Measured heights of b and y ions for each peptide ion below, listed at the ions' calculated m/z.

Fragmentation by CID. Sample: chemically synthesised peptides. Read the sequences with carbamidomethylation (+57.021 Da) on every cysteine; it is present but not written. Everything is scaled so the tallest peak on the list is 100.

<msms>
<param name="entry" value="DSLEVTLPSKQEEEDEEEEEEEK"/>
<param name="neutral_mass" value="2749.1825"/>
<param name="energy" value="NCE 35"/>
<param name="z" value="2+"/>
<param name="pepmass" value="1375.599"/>
<productMz>405.198 445.193 534.241 544.261 599.819 645.309 663.283 664.341 712.265 758.393 776.786 792.326 793.383 904.863 921.368 942.478 948.379 979.939 996.906 1044.461 1050.411 1053.448 1103.972 1165.438 1173.503 1198.631 1238.025 1274.569 1294.480 1302.546 1327.674 1423.523 1456.717 1552.566 1585.759 1680.624 1700.786 1808.719 1829.829 1895.751 1958.871 1992.804</productMz>
<intensity>3 5 12 4 1 15 16 8 3 8 2 18 13 7 19 2 3 3 55 5 58 31 30 27 2 7 3 8 25 2 11 17 9 13 8 9 26 6 7 5 8 100</intensity>
<assignment>"y3" "b4" "y4" "b5" "b11^2" "b6" "y5" "b12^2" "y11^2" "b7" "y12^2" "y6" "b14^2" "y14^2" "y7" "b9" "y15^2" "b17^2" "y16^2" "b18^2" "y8" "y17^2" "y18^2" "y9" "b20^2" "b11" "b21^2" "y21^2" "y10" "b22^2" "b12" "y11" "b13" "y12" "b14" "y13" "b15" "y14" "b16" "y15" "b17" "y16"</assignment>
</msms>

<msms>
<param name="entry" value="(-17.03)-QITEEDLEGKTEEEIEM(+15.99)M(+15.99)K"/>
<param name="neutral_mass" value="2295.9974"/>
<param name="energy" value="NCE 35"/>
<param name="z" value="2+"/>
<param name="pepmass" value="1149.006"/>
<productMz>326.171 441.184 455.214 570.226 584.256 650.294 678.805 683.310 699.283 743.326 799.868 807.854 812.353 857.382 864.397 921.903 928.918 941.410 986.424 998.431 1002.436 1036.948 1070.438 1075.953 1093.490 1126.526 1171.486 1227.574 1299.581 1356.617 1485.645 1598.729 1614.702 1713.756 1727.786 1842.798 1856.828</productMz>
<intensity>2 12 14 19 15 2 6 17 50 4 32 4 40 21 4 20 2 35 9 9 7 13 19 20 3 7 45 12 9 100 45 12 21 6 15 2 19</intensity>
<assignment>"b3" "y3" "b4" "y4" "b5" "y10^2" "y11^2" "y5" "b6" "y12^2" "y13^2" "b14^2" "y6" "y14^2" "b15^2" "y15^2" "b16^2" "b8" "y16^2" "b9" "b17^2" "y17^2" "y8" "b18^2" "y18^2" "b10" "y9" "b11" "y10" "b12" "y12" "y13" "b14" "y14" "b15" "y15" "b16"</assignment>
</msms>

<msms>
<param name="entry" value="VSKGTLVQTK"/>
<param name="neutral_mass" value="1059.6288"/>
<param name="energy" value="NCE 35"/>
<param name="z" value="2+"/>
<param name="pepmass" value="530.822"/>
<productMz>187.108 248.160 315.203 343.216 372.224 373.724 376.219 407.245 437.771 457.769 473.272 475.287 481.287 586.356 588.372 685.424 689.419 746.441 813.483 874.536 914.531 961.568</productMz>
<intensity>3 13 6 2 5 1 13 17 100 5 14 17 73 9 14 14 17 94 16 12 12 6</intensity>
<assignment>"b2" "y2" "b3" "b7^2" "b4" "y7^2" "y3" "b8^2" "y8^2" "b9^2" "b5" "y4" "y9^2" "b6" "y5" "b7" "y6" "y7" "b8" "y8" "b9" "y9"</assignment>
</msms>

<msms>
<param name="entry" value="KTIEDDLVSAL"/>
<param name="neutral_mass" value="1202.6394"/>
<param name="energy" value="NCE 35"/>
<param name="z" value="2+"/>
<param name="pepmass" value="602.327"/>
<productMz>203.139 290.171 343.234 389.239 457.745 472.277 501.261 502.324 536.780 587.304 702.330 732.377 815.415 861.420 914.483 1001.515 1072.552</productMz>
<intensity>11 28 6 8 11 9 15 4 58 9 4 4 15 4 100 28 30</intensity>
<assignment>"y2" "y3" "b3" "y4" "b8^2" "b4" "b9^2" "y5" "b10^2" "b5" "b6" "y7" "b7" "y8" "b8" "b9" "b10"</assignment>
</msms>

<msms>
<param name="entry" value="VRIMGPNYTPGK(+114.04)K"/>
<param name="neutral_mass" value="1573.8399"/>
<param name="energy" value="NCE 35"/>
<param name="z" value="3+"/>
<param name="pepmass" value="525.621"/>
<productMz>272.166 322.690 369.261 384.713 389.251 404.222 446.272 461.243 466.245 500.301 509.769 516.768 538.280 543.325 557.323 644.373 660.342 714.874 768.419 807.436 931.482 1032.530</productMz>
<intensity>16 7 1 4 2 4 5 2 21 10 5 38 3 100 5 13 1 4 8 3 5 5</intensity>
<assignment>"y4^2" "y5^2" "b3" "b7^2" "y2" "y6^2" "y3" "y7^2" "b8^2" "b4" "y8^2" "b9^2" "y9^2" "y4" "b5" "y5" "y11^2" "b12^2" "b7" "y6" "b8" "b9"</assignment>
</msms>

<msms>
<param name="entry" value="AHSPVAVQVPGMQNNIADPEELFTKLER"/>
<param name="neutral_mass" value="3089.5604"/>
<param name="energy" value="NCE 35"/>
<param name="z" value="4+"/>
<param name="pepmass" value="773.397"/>
<productMz>331.685 395.714 445.248 545.341 563.294 631.343 662.362 702.349 708.856 724.375 734.700 790.421 810.409 822.420 837.938 889.489 894.960 958.989 1024.510 1053.020 1093.021 1101.547 1151.081</productMz>
<intensity>2 6 12 2 3 3 3 1 1 3 100 11 2 1 2 23 4 2 2 4 3 85 4</intensity>
<assignment>"b7^2" "b8^2" "b9^2" "y4" "b6" "y10^2" "b7" "y18^3" "b14^2" "y12^2" "y19^3" "b8" "y21^3" "b16^2" "y14^2" "b9" "y15^2" "y16^2" "y17^2" "y18^2" "b21^2" "y19^2" "y20^2"</assignment>
</msms>

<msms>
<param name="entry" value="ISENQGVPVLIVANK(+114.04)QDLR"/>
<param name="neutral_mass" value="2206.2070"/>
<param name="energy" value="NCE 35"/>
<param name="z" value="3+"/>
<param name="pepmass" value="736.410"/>
<productMz>288.203 387.217 403.230 444.209 479.757 529.291 531.289 572.267 585.833 629.289 642.375 691.909 728.357 740.436 773.426 789.970 818.481 825.410 838.970 882.510 887.469 902.999 924.479 939.531 958.506 960.513 1017.055 1037.563 1047.569 1057.575 1150.647 1170.659 1249.715 1283.743 1479.864</productMz>
<intensity>18 4 6 4 15 8 10 17 5 3 15 11 24 24 8 8 100 3 3 19 16 4 5 36 18 18 4 6 17 10 4 3 1 1 3</intensity>
<assignment>"y2" "y5^2" "y3" "b4" "y7^2" "y8^2" "y4" "b5" "y9^2" "b6" "y10^2" "y11^2" "b7" "y12^2" "y5" "y13^2" "y14^2" "b8" "b15^2" "y15^2" "y6" "b16^2" "b9" "y16^2" "y7" "b17^2" "b18^2" "b10" "y18^2" "y8" "b11" "y9" "b12" "y10" "y12"</assignment>
</msms>

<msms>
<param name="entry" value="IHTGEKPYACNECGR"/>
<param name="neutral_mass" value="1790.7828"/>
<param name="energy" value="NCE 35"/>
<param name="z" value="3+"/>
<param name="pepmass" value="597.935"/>
<productMz>251.150 352.198 392.171 521.214 563.724 579.274 627.771 635.257 692.293 720.803 763.410 771.327 795.287 866.324 1126.440</productMz>
<intensity>18 2 2 1 4 2 4 2 3 28 2 100 2 2 4</intensity>
<assignment>"b2" "b3" "y3" "y4" "y9^2" "b10^2" "y10^2" "y5" "y11^2" "y12^2" "b7" "y13^2" "y6" "y7" "y9"</assignment>
</msms>

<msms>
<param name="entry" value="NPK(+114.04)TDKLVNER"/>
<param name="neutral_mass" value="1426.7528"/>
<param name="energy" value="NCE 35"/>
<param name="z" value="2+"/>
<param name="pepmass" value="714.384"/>
<productMz>304.162 379.730 418.204 437.243 454.241 456.251 505.785 517.273 555.289 562.807 608.836 627.328 630.357 657.362 670.315 758.452 798.410 873.479 911.495 974.527 1010.563 1216.664 1253.648</productMz>
<intensity>1 1 9 9 8 2 3 13 7 1 56 5 11 64 17 23 2 14 4 100 5 3 6</intensity>
<assignment>"y2" "y6^2" "y3" "y7^2" "b3" "b7^2" "b8^2" "y4" "b4" "b9^2" "y9^2" "b10^2" "y5" "y10^2" "b5" "y6" "b6" "y7" "b7" "y8" "b8" "y9" "b10"</assignment>
</msms>

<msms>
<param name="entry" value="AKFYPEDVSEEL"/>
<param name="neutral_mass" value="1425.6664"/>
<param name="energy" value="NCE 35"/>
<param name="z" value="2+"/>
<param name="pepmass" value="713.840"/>
<productMz>261.145 347.208 390.187 475.735 477.219 510.271 519.251 576.288 583.772 607.324 648.293 678.322 691.314 736.366 820.357 851.393 917.410 950.462 1037.494 1080.473 1166.536 1227.542 1295.579</productMz>
<intensity>6 3 2 2 15 79 2 7 5 6 65 4 20 11 4 13 100 58 11 5 27 8 9</intensity>
<assignment>"y2" "b3" "y3" "b8^2" "y4" "b4" "b9^2" "y5" "b10^2" "b5" "b11^2" "y11^2" "y6" "b6" "y7" "b7" "y8" "b8" "b9" "y9" "b10" "y10" "b11"</assignment>
</msms>